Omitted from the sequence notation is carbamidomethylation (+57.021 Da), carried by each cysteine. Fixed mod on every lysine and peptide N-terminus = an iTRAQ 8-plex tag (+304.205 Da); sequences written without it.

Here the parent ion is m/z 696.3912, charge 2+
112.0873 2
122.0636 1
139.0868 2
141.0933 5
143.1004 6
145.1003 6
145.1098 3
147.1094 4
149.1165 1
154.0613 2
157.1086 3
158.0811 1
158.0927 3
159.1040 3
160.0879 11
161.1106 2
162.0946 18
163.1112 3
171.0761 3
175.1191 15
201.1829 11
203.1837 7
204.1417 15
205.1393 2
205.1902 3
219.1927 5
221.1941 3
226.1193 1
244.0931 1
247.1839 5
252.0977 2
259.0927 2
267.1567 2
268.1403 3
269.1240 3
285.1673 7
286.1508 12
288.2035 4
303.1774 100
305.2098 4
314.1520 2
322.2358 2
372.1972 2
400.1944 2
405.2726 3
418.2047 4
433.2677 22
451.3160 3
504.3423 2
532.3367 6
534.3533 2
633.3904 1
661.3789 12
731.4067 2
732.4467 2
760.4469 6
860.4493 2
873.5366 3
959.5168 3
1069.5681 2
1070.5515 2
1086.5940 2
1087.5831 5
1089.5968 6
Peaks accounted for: 175.1191 [y1], 303.1774 [y2], 418.2047 [y3], 731.4067 [y6], 860.4493 [y7], 959.5168 [y8], 433.2677 [b1], 532.3367 [b2], 661.3789 [b3], 760.4469 [b4], 873.5366 [b5], 1089.5968 [b7], 157.1086 [y1-18], 158.0927 [y1-17], 285.1673 [y2-18], 286.1508 [y2-17], 400.1944 [y3-18], 405.2726 [a1], 504.3423 [a2], 633.3904 [a3], 244.0931 [int(N(+0.98)Q)], 112.0873 [R-17 immonium]
Call: QVEVLTN(+0.98)QR, 99%
Formula: C52[13C]7H102N17[15N]O20 | Theoretical neutral mass: 1390.7723 Da | Precursor mass error: -3.2 ppm | Matched intensity: 57% | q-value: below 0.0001 | Organism: Homo sapiens | Observed mass: 1390.768 Da

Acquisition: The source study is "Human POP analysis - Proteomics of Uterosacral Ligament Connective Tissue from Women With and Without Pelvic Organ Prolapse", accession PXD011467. Sample species: Homo sapiens. The sample: material: uterosacral ligament connective tissue. Digestion protease: trypsin. Which instrument? Q Exactive.